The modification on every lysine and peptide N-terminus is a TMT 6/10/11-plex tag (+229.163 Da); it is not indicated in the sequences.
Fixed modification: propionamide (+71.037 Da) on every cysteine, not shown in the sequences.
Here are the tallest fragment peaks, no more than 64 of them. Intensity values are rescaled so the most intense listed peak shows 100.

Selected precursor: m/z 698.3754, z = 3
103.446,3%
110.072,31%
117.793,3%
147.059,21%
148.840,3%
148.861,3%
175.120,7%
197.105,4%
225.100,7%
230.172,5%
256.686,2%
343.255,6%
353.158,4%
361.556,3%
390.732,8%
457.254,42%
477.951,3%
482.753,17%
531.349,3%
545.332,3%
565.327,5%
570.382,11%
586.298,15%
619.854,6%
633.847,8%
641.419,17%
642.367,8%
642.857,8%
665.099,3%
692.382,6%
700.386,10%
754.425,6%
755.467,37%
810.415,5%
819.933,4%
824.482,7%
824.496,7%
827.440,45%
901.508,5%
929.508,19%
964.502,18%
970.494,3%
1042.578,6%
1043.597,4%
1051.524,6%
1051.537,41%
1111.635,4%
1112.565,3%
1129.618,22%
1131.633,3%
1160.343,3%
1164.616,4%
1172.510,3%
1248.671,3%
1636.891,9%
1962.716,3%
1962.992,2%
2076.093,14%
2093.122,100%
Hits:
* INLANCISHQIEPANR [99%]
Modifications: only the fixed ones | Error: -0.3 ppm | Taxon: Mus musculus
Matched peaks: 110.072 [imm H], 175.120 [y1], 197.105 [int. SH-28], 225.100 [int. SH], 230.172 [intact tag], 343.255 [b1], 353.158 [int. SHQ], 457.254 [y4], 482.753 [y8^2+], 570.382 [b3], 586.298 [y5], 633.847 [b9^2+], 641.419 [b4], 692.382 [prec-18^3+], 754.425 [b11^2+], 755.467 [b5], 810.415 [y7-17], 827.440 [y7], 929.508 [b6], 964.502 [y8], 1042.578 [b7], 1051.524 [y9], 1129.618 [b8], 1164.616 [y10], 1248.671 [b9-18], 1636.891 [b12], 2093.122 [prec]

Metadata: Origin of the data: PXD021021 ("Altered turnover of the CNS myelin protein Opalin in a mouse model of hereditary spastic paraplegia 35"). Derived from Mus musculus. Conditions of this sample: material: brain myelin; mixed conditions: wild type and FA2H knockout at 6, 13 and 17 months. Peptides were produced with trypsin as the protease. Recorded on LTQ Orbitrap Velos. Where isotope peaks gave a fragment's charge, it was converted to its singly charged m/z.